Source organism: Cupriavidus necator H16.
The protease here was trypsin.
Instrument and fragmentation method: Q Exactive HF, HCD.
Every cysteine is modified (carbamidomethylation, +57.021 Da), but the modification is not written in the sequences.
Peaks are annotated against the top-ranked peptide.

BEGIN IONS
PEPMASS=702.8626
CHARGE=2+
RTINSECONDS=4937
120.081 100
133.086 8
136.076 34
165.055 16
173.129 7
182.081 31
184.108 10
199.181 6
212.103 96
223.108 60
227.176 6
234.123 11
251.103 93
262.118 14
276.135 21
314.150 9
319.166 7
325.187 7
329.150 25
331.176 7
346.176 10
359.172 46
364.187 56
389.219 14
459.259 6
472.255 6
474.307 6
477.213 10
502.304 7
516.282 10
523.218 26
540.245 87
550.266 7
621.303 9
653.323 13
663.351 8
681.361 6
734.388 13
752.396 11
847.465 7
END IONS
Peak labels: 120.081: imm F | 212.103: internal-PN | 251.103: b2+ | 540.245: y4+ | 223.108: a2+ | 364.187: b3+ | 359.172: internal-PNF | 136.076: imm Y | 182.081: y1+ | 523.218: y4-NH3+ | 329.150: y2+ | 276.135: internal-GFA | 389.219: internal-LGFA | 262.118: internal-NF | 653.323: y5+ | 734.388: b7-H2O+ | 752.396: b7+ | 234.123: internal-NF-CO | 516.282: b5-H2O+ | 346.176: b3-H2O+ | 184.108: internal-PN-CO | 663.351: b6-H2O+ | 325.187: internal-LPN | 847.465: b8-H2O+ | 472.255: internal-LPNF | 227.176: internal-LL | 459.259: b4-H2O+ | 199.181: internal-LL-CO | 681.361: b6+
Possible identities:
* SYLLGFALPNFY	almost certain, 99%
PTMs: none; Molecular formula: C71H97N13O17; Mass error: -1.3 ppm; Matched intensity: 90%; Bond coverage: 7 of 11; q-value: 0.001; Taxon: Cupriavidus necator; Stretches of unproven order: S1-Y2, L4-F6, P9-N10